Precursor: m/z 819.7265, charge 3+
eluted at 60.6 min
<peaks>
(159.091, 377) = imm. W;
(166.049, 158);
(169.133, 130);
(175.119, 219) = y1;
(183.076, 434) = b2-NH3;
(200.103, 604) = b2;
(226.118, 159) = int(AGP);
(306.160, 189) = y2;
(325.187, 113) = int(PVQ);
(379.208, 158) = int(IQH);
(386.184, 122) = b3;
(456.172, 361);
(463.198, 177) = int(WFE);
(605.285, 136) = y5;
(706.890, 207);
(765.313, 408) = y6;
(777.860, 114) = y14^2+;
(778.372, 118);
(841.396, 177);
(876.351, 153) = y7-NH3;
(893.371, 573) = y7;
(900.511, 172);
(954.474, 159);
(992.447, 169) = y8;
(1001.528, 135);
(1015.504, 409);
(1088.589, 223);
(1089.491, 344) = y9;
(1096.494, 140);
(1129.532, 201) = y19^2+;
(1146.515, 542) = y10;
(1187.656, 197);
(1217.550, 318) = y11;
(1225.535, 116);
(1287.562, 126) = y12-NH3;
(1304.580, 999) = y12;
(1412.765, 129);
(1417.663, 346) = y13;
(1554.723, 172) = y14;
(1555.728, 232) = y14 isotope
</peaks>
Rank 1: AQWFEIQHISAGPVQC(+57.02)NNAMR (confidence 0.99)
Elemental formula: C106H161N33O31S2
Explained intensity: 72%
Bond coverage: 14 of 20
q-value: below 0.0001
Source protein: LOW QUALITY PROTEIN: ribonuclease K3-like (LOC113910057, A0A6J2BBR4)
Precursor neutral mass: 2456.158 Da
Residues the ladder does not order: A1-Q2, F4-Q7, N17-A19

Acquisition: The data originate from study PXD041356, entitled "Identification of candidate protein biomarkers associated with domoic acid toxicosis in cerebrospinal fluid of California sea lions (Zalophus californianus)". The biological source of the sample is Zalophus californianus. Post-mortem CSF (100 µg protein) lysed in SDS/TEAB, reduced with DTT, alkylated with chloroacetamide, S-Trap trypsin digestion, C18 cleanup; nano-LC C18 65 min gradient on Orbitrap Fusion Lumos, positive mode, DDA with HCD. Recorded for this sample: material: cerebrospinal fluid; setting: stranded animals in rehabilitation, collected post-mortem. The peptides come from proteins digested with trypsin. Data were collected on Orbitrap Fusion Lumos.